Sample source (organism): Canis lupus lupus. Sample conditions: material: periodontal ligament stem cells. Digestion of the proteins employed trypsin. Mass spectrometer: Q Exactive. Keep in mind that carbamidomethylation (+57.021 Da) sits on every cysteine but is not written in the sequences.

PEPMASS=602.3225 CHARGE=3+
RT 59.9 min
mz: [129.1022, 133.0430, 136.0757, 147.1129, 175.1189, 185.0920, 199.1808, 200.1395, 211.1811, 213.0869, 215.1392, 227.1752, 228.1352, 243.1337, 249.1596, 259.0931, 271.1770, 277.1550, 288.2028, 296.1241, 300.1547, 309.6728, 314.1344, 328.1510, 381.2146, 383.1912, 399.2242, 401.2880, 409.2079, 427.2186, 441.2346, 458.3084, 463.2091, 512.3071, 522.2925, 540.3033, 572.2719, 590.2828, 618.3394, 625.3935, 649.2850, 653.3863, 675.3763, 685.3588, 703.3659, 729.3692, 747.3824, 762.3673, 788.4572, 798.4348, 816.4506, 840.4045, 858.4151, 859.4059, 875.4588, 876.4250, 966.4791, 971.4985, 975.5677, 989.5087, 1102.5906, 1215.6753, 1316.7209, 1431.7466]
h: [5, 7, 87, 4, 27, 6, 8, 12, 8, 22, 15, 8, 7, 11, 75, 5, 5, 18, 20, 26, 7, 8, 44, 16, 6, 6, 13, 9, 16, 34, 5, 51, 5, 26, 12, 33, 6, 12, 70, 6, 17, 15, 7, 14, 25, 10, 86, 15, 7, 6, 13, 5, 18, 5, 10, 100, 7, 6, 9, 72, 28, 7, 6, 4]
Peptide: YLPDTLLLEECGLLR [confident, 99%]
Modified residues: only the fixed ones
Molecular formula: C81H133N19O25S
Mass error: +0.9 ppm
Explained intensity: 82%
Order not fixed by the main ion series: Y1-L2
Explained peaks: {"876.4250": "y7", "136.0757": "Y immonium", "747.3824": "y6", "249.1596": "a2", "989.5087": "y8", "618.3394": "y5", "458.3084": "y4", "314.1344": "int. PDT", "427.2186": "int. LPDT", "540.3033": "int. PDTLL", "1102.5906": "y9", "175.1189": "y1", "296.1241": "int. PDT-H2O", "703.3659": "b6", "213.0869": "int. PD", "288.2028": "y2", "858.4151": "y7-H2O", "277.1550": "b2", "653.3863": "int. PDTLLL", "215.1392": "int. TL", "685.3588": "b6-H2O", "816.4506": "b7", "590.2828": "b5", "243.1337": "int. LE", "729.3692": "y6-H2O", "401.2880": "y3", "199.1808": "int. LL-CO", "227.1752": "int. LL", "309.6728": "y5^2", "1215.6753": "y10", "133.0430": "C(cam) immonium", "788.4572": "a7", "1316.7209": "y11", "185.0920": "int. PD-CO", "798.4348": "b7-H2O", "971.4985": "y8-H2O", "572.2719": "b5-H2O", "259.0931": "int. EE", "859.4059": "y7-NH3", "271.1770": "y2-NH3", "1431.7466": "y12"}